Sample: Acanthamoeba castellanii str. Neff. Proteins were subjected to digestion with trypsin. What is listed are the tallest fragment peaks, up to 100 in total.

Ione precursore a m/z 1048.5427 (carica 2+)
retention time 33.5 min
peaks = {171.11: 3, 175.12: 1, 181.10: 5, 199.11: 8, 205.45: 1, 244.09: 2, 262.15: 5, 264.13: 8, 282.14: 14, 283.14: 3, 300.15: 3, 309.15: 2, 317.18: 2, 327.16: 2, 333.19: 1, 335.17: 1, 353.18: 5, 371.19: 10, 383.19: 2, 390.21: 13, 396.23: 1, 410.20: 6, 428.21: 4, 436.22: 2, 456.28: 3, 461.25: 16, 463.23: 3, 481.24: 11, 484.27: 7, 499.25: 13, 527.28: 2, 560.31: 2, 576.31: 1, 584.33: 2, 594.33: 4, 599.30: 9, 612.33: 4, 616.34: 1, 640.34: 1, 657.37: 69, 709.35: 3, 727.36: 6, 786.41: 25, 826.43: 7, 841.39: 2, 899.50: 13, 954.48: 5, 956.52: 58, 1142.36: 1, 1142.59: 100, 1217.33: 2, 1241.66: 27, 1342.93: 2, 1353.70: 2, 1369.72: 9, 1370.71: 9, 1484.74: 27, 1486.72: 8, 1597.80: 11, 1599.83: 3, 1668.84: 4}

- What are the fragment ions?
  175.12,y1+
262.15,y2+
333.19,y3+
390.21,y4+
461.25,y5+
560.31,y6+
657.37,y7+
786.41,y8+
899.50,y9+
956.52,y10+
1142.59,y11+
1241.66,y12+
1369.72,y13+
1484.74,y14+
327.16,b4+
428.21,b5+
499.25,b6+
612.33,b7+
727.36,b8+
954.48,b10+
640.34,y7-NH3+
826.43,y16-NH3++
309.15,b4-H2O+
410.20,b5-H2O+
481.24,b6-H2O+
594.33,b7-H2O+
709.35,b8-H2O+
171.11,int(GL)
181.10,int(PT-H2O)
199.11,int(PT)
244.09,int(DQ)
282.14,int(PTT-H2O)
300.15,int(PTT)
371.19,int(APTT)
484.27,int(PTTAI)
599.30,int(PTTAID)

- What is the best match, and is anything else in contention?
  GAPTTAIDQVWGLEPVAGASR
Confidence: secure

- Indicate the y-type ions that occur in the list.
  y1, y2, y3, y4, y5, y6, y7, y8, y9, y10, y11, y12, y13 and y14.

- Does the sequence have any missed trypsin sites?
  There are none.

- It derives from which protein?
  Carbohydrate binding domain cbm49 protein (ACA1_245650, L8GK98), residues 66 to 86.

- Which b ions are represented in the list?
  b4, b5, b6, b7, b8 and b10.